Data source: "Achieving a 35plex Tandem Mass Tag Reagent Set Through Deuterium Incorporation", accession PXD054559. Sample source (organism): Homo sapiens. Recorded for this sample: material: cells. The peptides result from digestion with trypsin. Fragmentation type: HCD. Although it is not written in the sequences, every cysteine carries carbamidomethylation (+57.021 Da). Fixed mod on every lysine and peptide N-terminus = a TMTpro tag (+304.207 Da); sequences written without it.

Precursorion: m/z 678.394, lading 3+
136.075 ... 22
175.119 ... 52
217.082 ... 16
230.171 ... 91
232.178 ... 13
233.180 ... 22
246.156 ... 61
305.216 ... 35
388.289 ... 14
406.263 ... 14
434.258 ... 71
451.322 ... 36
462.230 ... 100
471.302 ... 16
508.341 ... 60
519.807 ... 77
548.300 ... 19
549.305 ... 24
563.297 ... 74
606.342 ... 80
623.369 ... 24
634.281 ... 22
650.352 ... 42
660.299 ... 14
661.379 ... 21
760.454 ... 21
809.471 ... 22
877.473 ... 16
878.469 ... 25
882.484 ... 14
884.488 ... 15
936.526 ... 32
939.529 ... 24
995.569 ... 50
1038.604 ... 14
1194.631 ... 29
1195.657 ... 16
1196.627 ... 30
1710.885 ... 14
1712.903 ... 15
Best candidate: KGEN(deam)SVSVDGK (0.98)
Molecular formula: C69[13C]21H152N16[15N]6O29
Theoretical neutral mass: 2032.1622 Da
Matched intensity: 29%
Organism: Homo sapiens
Fragment annotation: 305.216 is cleaved tag; 451.322 is y1; 508.341 is y2; 519.807 is b4(2+); 606.342 is y3-NH3; 623.369 is y3; 809.471 is y5; 995.569 is y7; 1038.604 is b4